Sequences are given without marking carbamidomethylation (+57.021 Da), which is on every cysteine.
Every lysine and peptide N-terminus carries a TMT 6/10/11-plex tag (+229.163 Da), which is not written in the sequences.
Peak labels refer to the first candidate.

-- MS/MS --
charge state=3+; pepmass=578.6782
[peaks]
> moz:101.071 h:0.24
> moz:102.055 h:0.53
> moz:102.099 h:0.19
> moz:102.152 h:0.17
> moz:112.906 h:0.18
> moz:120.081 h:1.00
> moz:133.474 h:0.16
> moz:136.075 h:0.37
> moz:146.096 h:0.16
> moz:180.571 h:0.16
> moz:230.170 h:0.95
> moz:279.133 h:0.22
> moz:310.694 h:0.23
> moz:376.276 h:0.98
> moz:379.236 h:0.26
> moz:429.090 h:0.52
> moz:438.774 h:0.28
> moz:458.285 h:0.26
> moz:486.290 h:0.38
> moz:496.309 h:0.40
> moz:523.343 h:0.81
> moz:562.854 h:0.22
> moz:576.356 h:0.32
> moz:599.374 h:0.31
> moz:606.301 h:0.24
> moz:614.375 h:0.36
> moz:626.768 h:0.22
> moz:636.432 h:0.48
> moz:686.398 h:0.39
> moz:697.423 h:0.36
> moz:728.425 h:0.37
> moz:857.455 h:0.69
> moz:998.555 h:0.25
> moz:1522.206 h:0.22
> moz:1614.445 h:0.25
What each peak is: y1 (376.276); y2 (523.343); y3 (636.432); b2 (486.290); b3 (599.374); b4 (728.425); b5 (857.455); a2 (458.285); Imm-Q (101.071); Imm-E (102.055); Imm-F (120.081); whole tag (230.170)
Top candidate: QQLEELQLFK
Reliability: 0.99
Modifications: only the fixed ones
Elemental formula: C74[13C]8H134N16[15N]2O22
Bonds covered: 7 of 9
Source protein: Pseudouridylate synthase 7 homolog (Pus7, A0A8I5ZQ13)
Residues: 176-185
Order taken from the database: Q1-Q2, L6-Q7

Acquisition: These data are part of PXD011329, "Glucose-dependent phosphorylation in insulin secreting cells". Taxonomy: Rattus norvegicus. Conditions of this sample: strain: INS-1E; material: cell lysate; medium: Krebs-Ringer bicarbonate HEPES buffer; multiplexed conditions: high glucose 16.7 mM and low glucose 2.5 mM at 5, 30 and 60 min. Digestion protease: trypsin. Instrument | LTQ Orbitrap Elite.